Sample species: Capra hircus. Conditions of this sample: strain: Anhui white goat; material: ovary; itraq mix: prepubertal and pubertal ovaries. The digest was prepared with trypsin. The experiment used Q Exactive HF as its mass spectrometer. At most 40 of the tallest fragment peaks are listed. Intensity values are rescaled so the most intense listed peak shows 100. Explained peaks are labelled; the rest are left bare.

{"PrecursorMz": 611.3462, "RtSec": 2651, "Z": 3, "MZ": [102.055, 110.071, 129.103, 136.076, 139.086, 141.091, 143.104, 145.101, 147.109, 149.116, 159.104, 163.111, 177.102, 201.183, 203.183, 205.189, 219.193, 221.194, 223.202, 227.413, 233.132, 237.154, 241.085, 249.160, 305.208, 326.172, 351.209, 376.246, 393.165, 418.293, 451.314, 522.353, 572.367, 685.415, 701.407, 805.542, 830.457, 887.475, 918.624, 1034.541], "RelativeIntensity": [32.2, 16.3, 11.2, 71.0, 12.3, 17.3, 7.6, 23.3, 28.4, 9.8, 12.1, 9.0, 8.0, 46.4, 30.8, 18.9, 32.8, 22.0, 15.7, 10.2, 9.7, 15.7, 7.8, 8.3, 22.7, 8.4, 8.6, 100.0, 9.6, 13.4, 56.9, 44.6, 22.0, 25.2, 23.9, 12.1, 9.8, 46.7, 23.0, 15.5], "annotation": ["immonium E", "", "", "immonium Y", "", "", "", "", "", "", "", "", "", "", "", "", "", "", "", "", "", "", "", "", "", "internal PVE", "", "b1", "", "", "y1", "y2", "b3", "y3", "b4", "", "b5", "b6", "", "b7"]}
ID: [+304.2054]-APVEEGFLYAK[+304.2054] [almost certain]
Chemical formula: C72[13C]14H134N18[15N]2O23
Calculated mass: 1831.0341 Da
Error: -9.5 ppm
Bond coverage: 9 of 10
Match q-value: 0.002